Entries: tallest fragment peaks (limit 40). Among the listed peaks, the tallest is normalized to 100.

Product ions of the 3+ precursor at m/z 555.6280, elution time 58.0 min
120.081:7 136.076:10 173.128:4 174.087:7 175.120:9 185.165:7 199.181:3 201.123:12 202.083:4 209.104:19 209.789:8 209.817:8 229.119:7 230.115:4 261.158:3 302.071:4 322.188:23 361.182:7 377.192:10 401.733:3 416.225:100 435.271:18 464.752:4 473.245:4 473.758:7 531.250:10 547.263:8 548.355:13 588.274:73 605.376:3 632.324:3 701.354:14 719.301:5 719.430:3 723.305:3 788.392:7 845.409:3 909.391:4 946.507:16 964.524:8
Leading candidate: AHIIIGGGTGSIGDPSGR (prob. 0.99)
Mods: none
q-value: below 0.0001
Source protein: Tyrosine--tRNA ligase (tyrS, A0A3S6QMR2)
Species: Liquorilactobacillus hordei
Order not shown by the fragments: A1-H2, G7-T9, P15-G17
Explained peaks: 416.225 (y4); 588.274 (y6); 322.188 (b3); 209.104 (b2); 435.271 (b4); 946.507 (b11-H2O); 701.354 (y7); 548.355 (b5); 201.123 (SI internal); 531.250 (y5); 175.120 (y1); 964.524 (b11); 473.758 (b11-H2O²⁺); 788.392 (y8); 173.128 (SI-CO internal); 401.733 (b9-H2O²⁺); 845.409 (y9); 605.376 (b6)

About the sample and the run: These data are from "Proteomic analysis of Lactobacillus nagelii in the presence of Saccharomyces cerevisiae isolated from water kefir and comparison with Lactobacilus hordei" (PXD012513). Recorded for this sample: organism: Liquorilactobacillus hordei; strain: TMW 1.1822; material: whole culture cells; treatment: none (single culture); time: 10 hour; medium: water kefir medium. Digested with trypsin. Tandem mass spectra were obtained on Q Exactive HF by means of HCD fragmentation.